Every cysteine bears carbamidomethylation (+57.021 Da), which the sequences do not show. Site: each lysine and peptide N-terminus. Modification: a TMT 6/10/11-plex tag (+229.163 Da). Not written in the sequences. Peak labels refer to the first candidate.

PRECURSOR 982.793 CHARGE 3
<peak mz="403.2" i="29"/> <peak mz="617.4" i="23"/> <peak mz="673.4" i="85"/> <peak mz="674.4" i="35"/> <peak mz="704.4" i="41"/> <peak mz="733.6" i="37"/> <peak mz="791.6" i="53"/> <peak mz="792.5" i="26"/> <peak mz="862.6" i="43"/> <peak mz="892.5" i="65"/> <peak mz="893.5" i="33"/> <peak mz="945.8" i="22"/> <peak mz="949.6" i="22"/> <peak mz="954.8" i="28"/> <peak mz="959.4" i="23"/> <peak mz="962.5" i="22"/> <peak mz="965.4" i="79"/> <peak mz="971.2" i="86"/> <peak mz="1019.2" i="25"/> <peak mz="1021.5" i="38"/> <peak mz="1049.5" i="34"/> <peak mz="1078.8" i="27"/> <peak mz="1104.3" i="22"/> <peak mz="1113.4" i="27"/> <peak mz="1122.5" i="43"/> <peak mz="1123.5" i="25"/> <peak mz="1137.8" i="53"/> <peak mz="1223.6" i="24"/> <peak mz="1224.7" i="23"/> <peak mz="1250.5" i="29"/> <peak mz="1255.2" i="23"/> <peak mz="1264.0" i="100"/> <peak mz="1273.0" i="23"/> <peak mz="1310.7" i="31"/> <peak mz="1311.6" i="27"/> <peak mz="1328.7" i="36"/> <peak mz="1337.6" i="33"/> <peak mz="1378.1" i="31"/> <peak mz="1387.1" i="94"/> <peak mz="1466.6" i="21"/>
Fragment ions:
y3 +EVR	403.2
y5 +TL	617.4
y6 +S	704.4
y7 +S	791.6
y8 +T	892.5
y9 +E	1021.5
y10 +T	1122.5
y11 +T	1223.6
y12 +S	1310.7
y18++	949.6
b7	962.5
b8 +S	1049.5
b10 +SN	1250.5
b15++	862.6
b19++	1078.8
b23++	1273.0
b25++ +EV	1387.1
b18-H2O++	1019.2
y7 iso1	792.5
y8 iso1	893.5
y10 iso1	1123.5
y11 iso1	1224.7
y12 iso1	1311.6
Peptide matches:
1. N[Deamidated]ETVSSNSSNNTGNSTTETSSTLEVR	uncertain
2. NETVSSN[Deamidated]SSNNTGNSTTETSSTLEVR	outside chance
The site of the modification is ambiguous.
Protein: Spermatid perinuclear RNA-binding protein (STRBP, Q96SI9)
Species: Homo sapiens

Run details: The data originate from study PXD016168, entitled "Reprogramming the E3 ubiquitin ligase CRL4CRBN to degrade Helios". Organism(s): Homo sapiens. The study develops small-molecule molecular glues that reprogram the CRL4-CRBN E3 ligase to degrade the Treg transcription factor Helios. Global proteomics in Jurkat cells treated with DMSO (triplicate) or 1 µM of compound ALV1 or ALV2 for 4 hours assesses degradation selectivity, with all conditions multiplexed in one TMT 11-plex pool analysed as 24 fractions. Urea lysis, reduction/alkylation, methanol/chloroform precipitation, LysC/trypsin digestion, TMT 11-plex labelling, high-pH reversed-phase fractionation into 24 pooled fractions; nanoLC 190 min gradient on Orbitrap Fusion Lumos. Sample details: run type: fraction series; strain: Jurkat; material: cells; health: T-cell acute lymphoblastic leukemia cell line; time: 4 hours; tmt channels: vehicle (DMSO) x3, ALV1 1 µM, ALV2 1 µM; fraction: 9. The protease here was trypsin. Instrument: Orbitrap Fusion Lumos; fragmentation: CID. MS2 resolution: low (0.5 m/z tolerance).